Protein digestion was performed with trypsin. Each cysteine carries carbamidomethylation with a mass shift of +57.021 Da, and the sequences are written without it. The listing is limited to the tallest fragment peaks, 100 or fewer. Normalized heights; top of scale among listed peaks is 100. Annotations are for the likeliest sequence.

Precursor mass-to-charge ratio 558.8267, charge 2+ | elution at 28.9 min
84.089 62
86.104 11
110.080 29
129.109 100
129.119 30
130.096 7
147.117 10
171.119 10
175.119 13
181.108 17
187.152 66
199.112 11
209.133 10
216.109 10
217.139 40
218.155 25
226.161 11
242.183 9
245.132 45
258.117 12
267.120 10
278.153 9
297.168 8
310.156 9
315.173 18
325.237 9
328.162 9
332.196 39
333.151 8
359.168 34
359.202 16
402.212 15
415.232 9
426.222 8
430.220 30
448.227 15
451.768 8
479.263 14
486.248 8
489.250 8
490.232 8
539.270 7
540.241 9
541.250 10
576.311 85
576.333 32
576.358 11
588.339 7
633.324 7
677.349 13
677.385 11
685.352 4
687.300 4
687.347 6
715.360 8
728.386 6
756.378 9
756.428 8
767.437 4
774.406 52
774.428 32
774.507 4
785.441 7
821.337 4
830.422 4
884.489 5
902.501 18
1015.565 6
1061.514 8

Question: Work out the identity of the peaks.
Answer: 332.196 [y3] | 479.263 [y4] | 576.311 [y5] | 677.349 [y6] | 767.437 [b7-H2O] | 774.406 [y7] | 785.441 [b7] | 884.489 [y8-H2O] | 902.501 [y8] | 1015.565 [y9]

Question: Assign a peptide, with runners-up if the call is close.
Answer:
* TLKPTPFNAK (99%)

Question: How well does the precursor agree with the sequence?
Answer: Taking 558.8242 as the calculated m/z, the error equals +4.4 ppm.